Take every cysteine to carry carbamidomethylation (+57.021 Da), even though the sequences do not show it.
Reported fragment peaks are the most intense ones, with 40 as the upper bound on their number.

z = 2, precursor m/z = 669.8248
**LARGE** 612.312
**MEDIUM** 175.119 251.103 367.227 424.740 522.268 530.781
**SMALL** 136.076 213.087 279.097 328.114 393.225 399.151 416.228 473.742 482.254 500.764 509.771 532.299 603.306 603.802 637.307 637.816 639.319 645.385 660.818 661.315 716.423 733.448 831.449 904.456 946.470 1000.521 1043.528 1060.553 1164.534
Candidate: DYPDDAIRFAR, confident
Precursor error: -1.0 ppm | Bond coverage: 7 of 10 | Neutral mass: 1337.635 Da | Residues whose order the peaks leave open: A6-R8, F9-A10
Interpreted peaks:
175.119	y1
393.225	y3
733.448	y6
367.227	y6++
424.740	y7++
482.254	y8++
1060.553	y9
530.781	y9++
612.312	y10++
279.097	b2
1164.534	b10
532.299	y4-NH3
645.385	y5-NH3
716.423	y6-NH3
831.449	y7-NH3
416.228	y7-NH3++
946.470	y8-NH3
473.742	y8-NH3++
1043.528	y9-NH3
522.268	y9-NH3++
603.306	y10-H2O++
603.802	y10-NH3++
251.103	a2
660.818	precursor-H2O++
661.315	precursor-NH3++
213.087	int. PD
328.114	int. PDD
399.151	int. PDDA
136.076	Y immonium

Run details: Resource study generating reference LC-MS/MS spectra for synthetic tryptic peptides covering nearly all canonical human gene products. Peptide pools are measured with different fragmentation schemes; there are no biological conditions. Sample details: run type: standard. The fragments were produced by HCD. No biological sample was used; the peptides were synthesised.